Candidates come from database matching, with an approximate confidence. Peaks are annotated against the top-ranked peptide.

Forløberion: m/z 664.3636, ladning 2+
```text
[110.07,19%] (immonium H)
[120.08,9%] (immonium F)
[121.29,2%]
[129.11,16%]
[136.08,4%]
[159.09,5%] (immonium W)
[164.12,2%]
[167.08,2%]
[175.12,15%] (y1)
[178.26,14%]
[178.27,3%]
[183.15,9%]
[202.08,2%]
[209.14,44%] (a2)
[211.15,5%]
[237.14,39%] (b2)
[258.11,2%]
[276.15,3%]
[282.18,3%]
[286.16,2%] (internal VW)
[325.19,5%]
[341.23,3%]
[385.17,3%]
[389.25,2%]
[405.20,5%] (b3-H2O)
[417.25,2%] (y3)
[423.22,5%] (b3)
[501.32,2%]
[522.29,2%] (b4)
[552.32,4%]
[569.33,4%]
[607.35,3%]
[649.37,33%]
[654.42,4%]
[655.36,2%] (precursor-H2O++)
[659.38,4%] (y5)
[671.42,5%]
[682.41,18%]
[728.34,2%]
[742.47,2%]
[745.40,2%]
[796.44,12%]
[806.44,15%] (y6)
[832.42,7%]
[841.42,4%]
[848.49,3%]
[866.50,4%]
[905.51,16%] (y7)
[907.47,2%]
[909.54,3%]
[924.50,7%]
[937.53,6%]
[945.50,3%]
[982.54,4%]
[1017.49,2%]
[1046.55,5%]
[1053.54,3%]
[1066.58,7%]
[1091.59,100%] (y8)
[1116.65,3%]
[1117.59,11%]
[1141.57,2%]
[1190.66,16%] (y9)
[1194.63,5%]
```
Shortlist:
1. HVWVFIELER (99%)
Mods: none | Calculated mass: 1326.7085 Da | Precursor error: +3.2 ppm | Intensity explained: 54% | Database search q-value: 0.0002 | From protein: Electron transfer flavoprotein alpha subunit protein (RHE_PD00225, Q8KIN9) | Position in protein: 31-40 | Taxon: Rhizobium etli | Order not fixed by the main ion series: I6-E7, L8-E9
Looks chimeric with: AIRPMLPSAEQFPYTLR (3+, m/z 664.03): 341.23 b3 | 389.25 y3 | 552.32 y4 | 569.33 b5 | 649.37 y5 | 682.41 b6 | 796.44 y6 | 866.50 b8 | 924.50 y7 | 937.53 b9 | 1053.54 y8 | 1066.58 b10

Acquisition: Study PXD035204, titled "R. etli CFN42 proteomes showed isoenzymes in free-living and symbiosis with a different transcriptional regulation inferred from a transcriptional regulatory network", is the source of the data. The sample was obtained from Rhizobium etli CFN 42. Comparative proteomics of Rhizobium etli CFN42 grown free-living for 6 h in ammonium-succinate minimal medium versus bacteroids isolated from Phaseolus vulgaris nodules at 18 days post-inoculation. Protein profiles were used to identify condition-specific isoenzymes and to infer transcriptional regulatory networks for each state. The peptides result from digestion with trypsin. Mass spectrometer LTQ, fragmentation HCD.